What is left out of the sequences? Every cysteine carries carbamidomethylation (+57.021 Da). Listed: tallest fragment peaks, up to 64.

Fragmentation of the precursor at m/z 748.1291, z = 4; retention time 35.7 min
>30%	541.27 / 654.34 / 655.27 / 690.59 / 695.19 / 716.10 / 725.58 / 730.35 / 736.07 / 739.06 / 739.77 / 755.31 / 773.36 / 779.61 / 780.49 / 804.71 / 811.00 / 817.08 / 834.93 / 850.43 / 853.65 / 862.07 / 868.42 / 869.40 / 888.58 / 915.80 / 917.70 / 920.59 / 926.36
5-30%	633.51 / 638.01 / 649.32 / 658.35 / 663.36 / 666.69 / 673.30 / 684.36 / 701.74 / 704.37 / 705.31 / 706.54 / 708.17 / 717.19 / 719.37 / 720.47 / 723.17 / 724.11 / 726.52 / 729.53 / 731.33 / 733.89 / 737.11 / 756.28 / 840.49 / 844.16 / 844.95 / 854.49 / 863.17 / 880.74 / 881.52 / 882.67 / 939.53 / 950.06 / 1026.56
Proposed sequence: VLLDHGAGINTHSNEFKESALTLACYK selected as M+1 [90%]
Molecular formula: C131H206N36O42S
Theoretical neutral mass: 2987.4811 Da
Bond coverage: 10 of 26
Order not fixed by the main ion series: V1-L2, L3-S13, N14-F16, A24-K27
Annotation:
541.27	y4
654.34	y5
658.35	b13++
755.31	y6
756.28	y6 iso1
853.65	b16++
868.42	y7
869.40	y7 iso1
917.70	b17++
926.36	y25+++
939.53	y8
1026.56	y9

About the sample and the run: The sample: run type: standard; material: synthetic tryptic peptide pool. Fragmentation: CID; instrument: Orbitrap Fusion ETD. Low-resolution MS/MS; allow 0.5 m/z on fragment masses. The peptides are synthetic standards.